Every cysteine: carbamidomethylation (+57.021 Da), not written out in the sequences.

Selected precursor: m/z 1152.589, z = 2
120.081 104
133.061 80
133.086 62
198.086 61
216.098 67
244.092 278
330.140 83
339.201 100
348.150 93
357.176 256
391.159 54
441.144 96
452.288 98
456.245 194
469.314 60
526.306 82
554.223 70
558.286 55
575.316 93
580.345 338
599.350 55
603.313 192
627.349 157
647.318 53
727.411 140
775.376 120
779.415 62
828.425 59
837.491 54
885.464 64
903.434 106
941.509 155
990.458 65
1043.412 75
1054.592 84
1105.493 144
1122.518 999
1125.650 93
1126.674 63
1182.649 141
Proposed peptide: N[+0.9840]QIVFPAGILQPPFFSAQQSN - 65%; alternatively NQ[+0.9840]IVFPAGILQPPFFSAQQSN - 30%
Positional isomers that this scan does not fully resolve.
Protein match: Neprilysin (MME, P08473); Protein's organism: Homo sapiens
Assigned peaks (top candidate):
immonium F: 120.08
y1+: 133.06
a2+: 216.10
b2+: 244.09
y3-H2O+: 330.14
LQP internal: 339.20
y3+: 348.15
b3+: 357.18
ILQP internal: 452.29
b4+: 456.25
a5+: 575.32
PAGILQ internal: 580.35
b5+: 603.31
PPFFSA internal: 647.32
b8+: 828.43
b9+: 941.51
b10+: 1054.59
y10-NH3+: 1105.49
y10+: 1122.52
b11+: 1182.65

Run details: The sample analysed here came from Homo sapiens. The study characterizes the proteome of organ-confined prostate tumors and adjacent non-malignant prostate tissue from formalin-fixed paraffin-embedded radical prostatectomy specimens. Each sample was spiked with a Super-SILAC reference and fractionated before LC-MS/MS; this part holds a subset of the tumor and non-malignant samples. Sample conditions: material: prostate tissue (FFPE radical prostatectomy); extract: whole cell protein extract, SAX fractionated; method: Super-SILAC spike-in reference, Q Exactive. Fragmentation method: HCD.